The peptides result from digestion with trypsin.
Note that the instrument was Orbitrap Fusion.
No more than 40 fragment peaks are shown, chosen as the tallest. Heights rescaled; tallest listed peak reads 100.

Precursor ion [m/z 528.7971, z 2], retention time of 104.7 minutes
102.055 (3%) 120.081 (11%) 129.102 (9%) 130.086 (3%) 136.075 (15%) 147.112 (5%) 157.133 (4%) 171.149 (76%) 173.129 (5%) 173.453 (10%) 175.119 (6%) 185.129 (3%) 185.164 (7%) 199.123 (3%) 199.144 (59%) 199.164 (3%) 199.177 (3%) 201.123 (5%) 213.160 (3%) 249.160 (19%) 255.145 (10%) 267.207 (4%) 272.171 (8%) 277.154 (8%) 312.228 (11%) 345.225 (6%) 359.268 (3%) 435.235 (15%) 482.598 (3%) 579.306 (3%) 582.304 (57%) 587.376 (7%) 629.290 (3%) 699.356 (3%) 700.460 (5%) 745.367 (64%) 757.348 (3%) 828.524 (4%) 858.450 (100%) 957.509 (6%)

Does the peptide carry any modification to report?
No, none to report.

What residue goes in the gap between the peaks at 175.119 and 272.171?
A residue mass of 97.053, that of proline (P), matches the observed gap of 97.052.

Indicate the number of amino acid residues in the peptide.
Peptide length = 8 residues.

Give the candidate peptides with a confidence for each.
VVLYFYPR
Estimated probability: 0.99

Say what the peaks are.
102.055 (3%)[n/a] 120.081 (11%)[immonium F] 129.102 (9%)[n/a] 130.086 (3%)[n/a] 136.075 (15%)[immonium Y] 147.112 (5%)[n/a] 157.133 (4%)[n/a] 171.149 (76%)[a2] 173.129 (5%)[n/a] 173.453 (10%)[n/a] 175.119 (6%)[y1] 185.129 (3%)[n/a] 185.164 (7%)[internal-VL-CO] 199.123 (3%)[n/a] 199.144 (59%)[b2] 199.164 (3%)[n/a] 199.177 (3%)[n/a] 201.123 (5%)[n/a] 213.160 (3%)[internal-VL] 249.160 (19%)[internal-LY-CO] 255.145 (10%)[y2-NH3] 267.207 (4%)[n/a] 272.171 (8%)[y2] 277.154 (8%)[internal-LY] 312.228 (11%)[b3] 345.225 (6%)[n/a] 359.268 (3%)[n/a] 435.235 (15%)[y3] 482.598 (3%)[n/a] 579.306 (3%)[n/a] 582.304 (57%)[y4] 587.376 (7%)[n/a] 629.290 (3%)[n/a] 699.356 (3%)[n/a] 700.460 (5%)[n/a] 745.367 (64%)[y5] 757.348 (3%)[n/a] 828.524 (4%)[n/a] 858.450 (100%)[y6] 957.509 (6%)[n/a]
Likely also present: VTNENAQQILDIVK (3+, m/z 528.96): y1 at 147.11; b2 at 201.12; y3 at 359.27; y5 at 587.38; b6 at 629.29; y6 at 700.46; b7 at 757.35; y7 at 828.52